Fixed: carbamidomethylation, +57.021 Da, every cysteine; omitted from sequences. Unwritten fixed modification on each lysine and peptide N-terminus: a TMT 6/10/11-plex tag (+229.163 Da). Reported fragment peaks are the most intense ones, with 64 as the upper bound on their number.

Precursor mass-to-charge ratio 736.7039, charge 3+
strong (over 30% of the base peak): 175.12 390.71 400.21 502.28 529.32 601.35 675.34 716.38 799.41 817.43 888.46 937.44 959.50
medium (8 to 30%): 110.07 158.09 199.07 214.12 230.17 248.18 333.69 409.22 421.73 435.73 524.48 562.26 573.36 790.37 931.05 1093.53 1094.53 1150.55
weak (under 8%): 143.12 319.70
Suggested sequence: GTGGVDTAAVGGVFDISNADR, probability 99%
Mods: only the fixed ones | Chemical formula: C90[13C]4H151N26[15N]O34 | Monoisotopic mass: 2207.1021 Da | Precursor mass error: -5.5 ppm | Explained intensity: 74% | Measured neutral mass: 2207.090 Da
Ions assigned: 175.12 y1 | 562.26 y5 | 675.34 y6 | 790.37 y7 | 937.44 y8 | 1093.53 y10 | 1150.55 y11 | 502.28 b4 | 601.35 b5 | 716.38 b6 | 817.43 b7 | 888.46 b8 | 959.50 b9 | 158.09 y1-NH3 | 799.41 b7-H2O | 573.36 a5 | 214.12 internal GGV | 230.17 whole tag | 1094.53 y10 iso1

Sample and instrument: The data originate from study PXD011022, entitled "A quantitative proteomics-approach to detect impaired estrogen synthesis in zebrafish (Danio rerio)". Taxonomy: Danio rerio. Experimental condition: material: testis; time: 21 days exposure. The protease here was trypsin. What were the spectra measured on? Q Exactive.